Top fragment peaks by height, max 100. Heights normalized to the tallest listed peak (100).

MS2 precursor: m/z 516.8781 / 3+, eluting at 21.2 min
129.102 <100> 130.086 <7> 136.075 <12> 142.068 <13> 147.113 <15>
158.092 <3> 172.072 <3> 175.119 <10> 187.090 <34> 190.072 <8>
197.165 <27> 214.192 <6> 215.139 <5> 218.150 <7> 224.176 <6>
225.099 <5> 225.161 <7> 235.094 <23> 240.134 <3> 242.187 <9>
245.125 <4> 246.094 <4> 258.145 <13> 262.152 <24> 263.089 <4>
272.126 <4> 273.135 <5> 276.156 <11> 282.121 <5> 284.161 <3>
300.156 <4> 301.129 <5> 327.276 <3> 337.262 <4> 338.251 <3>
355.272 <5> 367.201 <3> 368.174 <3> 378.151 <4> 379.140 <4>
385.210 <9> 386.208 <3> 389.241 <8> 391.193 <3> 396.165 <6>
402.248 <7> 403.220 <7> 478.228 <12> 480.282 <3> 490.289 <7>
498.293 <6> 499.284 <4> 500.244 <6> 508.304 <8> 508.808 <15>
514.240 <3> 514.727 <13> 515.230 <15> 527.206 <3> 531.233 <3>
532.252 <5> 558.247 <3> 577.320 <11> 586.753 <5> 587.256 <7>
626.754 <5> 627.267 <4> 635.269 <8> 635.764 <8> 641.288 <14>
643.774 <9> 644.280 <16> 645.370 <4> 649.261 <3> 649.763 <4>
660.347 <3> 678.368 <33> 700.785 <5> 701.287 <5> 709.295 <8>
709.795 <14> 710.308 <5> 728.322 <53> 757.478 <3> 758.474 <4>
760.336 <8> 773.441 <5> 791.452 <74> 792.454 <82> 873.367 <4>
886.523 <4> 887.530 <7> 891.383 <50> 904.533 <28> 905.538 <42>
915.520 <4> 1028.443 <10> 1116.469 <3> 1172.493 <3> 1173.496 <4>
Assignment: MMNGSHYSYSESR (confidence 99%)
Modified residues: none | Molecular formula: C63H93N19O23S2 | Matched intensity: 29% | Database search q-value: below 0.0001 | Organism: Mus musculus | Precursor neutral mass: 1547.612 Da | Stretches of unproven order: none
Annotation:
ion	m/z
immonium Y	136.08
y_1-NH3	158.09
y_1	175.12
a_2	235.09
y_2-NH3	245.13
y_2	262.15
b_2	263.09
int GSH	282.12
y_3	391.19
int NGSH	396.17
y_4	478.23
y_8(2+)	514.73
y_8(2+) 13C	515.23
b_9-H2O(2+)	527.21
y_9(2+)	558.25
y_10(2+)	586.75
y_10(2+) 13C	587.26
y_11-NH3(2+)	635.27
y_5	641.29
y_11(2+)	643.77
y_12-NH3(2+)	700.79
y_12-NH3(2+) 13C	701.29
y_12(2+)	709.30
y_6-H2O	710.31
y_6	728.32
y_7-H2O	873.37
y_7	891.38
y_8	1028.44
y_10	1172.49
y_10 13C	1173.50
Probable co-eluting peptide: KIITSTLEK, charge 2, m/z 516.82; its peaks: y_1 147.11, b_2 242.19, y_2 276.16, b_3 355.27, y_3 389.24, y_4 490.29, y_5 577.32, y_6 678.37, b_7 757.48, y_7 791.45, b_8 886.52, y_8 904.53

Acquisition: The sample was sourced from Mus musculus. Proteins were proteolysed with trypsin. Recorded with HCD fragmentation (instrument: Orbitrap Fusion Lumos).